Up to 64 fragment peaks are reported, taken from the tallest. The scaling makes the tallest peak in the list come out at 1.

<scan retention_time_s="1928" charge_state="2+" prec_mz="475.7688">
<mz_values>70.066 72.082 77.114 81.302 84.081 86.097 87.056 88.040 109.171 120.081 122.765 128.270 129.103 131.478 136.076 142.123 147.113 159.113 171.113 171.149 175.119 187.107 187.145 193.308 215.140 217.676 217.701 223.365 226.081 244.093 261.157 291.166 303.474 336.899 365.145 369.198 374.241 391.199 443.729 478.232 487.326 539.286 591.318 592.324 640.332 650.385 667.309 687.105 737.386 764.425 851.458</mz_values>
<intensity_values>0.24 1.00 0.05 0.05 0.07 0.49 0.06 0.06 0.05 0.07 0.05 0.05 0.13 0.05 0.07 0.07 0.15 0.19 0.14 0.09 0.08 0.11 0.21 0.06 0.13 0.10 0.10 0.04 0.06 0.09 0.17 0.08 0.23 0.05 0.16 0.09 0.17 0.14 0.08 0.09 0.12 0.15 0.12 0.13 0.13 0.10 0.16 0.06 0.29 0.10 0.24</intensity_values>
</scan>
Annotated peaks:
147.113	y1 +K
261.157	y2 +N
374.241	y3 +I
487.326	y4 +I
650.385	y5 +Y
764.425	y6 +N
851.458	y7 +S
187.107	b2 +VS
129.103	y1-H2O
159.113	a2
365.145	internal SNY
391.199	internal NYI
478.232	internal SNYI
72.082	imm. V
84.081	imm. K-NH3
86.097	imm. L/I
87.056	imm. N
136.076	imm. Y
Candidates, best first: {"VSNYIINK": "confident"}
Formula: C43H71N11O13 | Calculated mass: 949.5233 Da | Precursor mass error: -0.2 ppm | Protein: Adapter molecule Crk (Crk, Q9XYM0) | Location: 57-64 | Measured neutral mass: 949.523 Da

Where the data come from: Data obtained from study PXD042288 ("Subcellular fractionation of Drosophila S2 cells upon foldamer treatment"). Sample source (organism): Drosophila melanogaster. Sample details: material: cultured cells; medium: Schneider's Drosophila medium; time: 48 h. Protease for the digest: trypsin. Spectra were recorded on Q Exactive HF using HCD fragmentation.